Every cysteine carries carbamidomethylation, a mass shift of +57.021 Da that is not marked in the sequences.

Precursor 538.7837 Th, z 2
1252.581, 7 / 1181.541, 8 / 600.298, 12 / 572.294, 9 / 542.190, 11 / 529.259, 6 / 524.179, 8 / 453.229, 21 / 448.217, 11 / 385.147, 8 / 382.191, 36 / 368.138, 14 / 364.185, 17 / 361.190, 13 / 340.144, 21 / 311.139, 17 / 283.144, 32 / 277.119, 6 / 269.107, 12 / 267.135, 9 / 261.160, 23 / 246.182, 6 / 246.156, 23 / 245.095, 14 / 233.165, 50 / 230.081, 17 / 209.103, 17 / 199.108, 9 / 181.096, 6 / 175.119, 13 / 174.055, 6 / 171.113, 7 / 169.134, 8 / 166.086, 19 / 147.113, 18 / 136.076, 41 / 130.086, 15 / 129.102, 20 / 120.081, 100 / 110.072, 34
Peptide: IFIMHAPTF
Certainty: 99%
Modified residues: none
Calculated mass: 1075.5525 Da
Precursor error: +0.3 ppm
Intensity explained: 46%
Fragment matches:
1252.581, 7 ? / 1181.541, 8 ? / 600.298, 12 ? / 572.294, 9 ? / 542.190, 11 ? / 529.259, 6 internal FIMH / 524.179, 8 ? / 453.229, 21 internal IMHA / 448.217, 11 ? / 385.147, 8 ? / 382.191, 36 internal IMH / 368.138, 14 ? / 364.185, 17 y3+ / 361.190, 13 ? / 340.144, 21 internal MHA / 311.139, 17 ? / 283.144, 32 ? / 277.119, 6 ? / 269.107, 12 ? / 267.135, 9 y2+ / 261.160, 23 b2+ / 246.182, 6 ? / 246.156, 23 ? / 245.095, 14 ? / 233.165, 50 a2+ / 230.081, 17 ? / 209.103, 17 ? / 199.108, 9 ? / 181.096, 6 ? / 175.119, 13 ? / 174.055, 6 ? / 171.113, 7 ? / 169.134, 8 ? / 166.086, 19 y1+ / 147.113, 18 ? / 136.076, 41 ? / 130.086, 15 ? / 129.102, 20 ? / 120.081, 100 F immonium / 110.072, 34 H immonium

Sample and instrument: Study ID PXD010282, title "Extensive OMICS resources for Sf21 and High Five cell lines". Organisms in this study: Spodoptera frugiperda and Trichoplusia ni. Conditions of this sample: strain: Sf21; material: cells; extract: tryptic peptides, high pH reversed-phase prefractionated; method: MaxQuant Andromeda peak list, HCD FTMS. Peptides were generated by digestion with trypsin. Charge deconvolution was applied to those fragments whose charge was readable.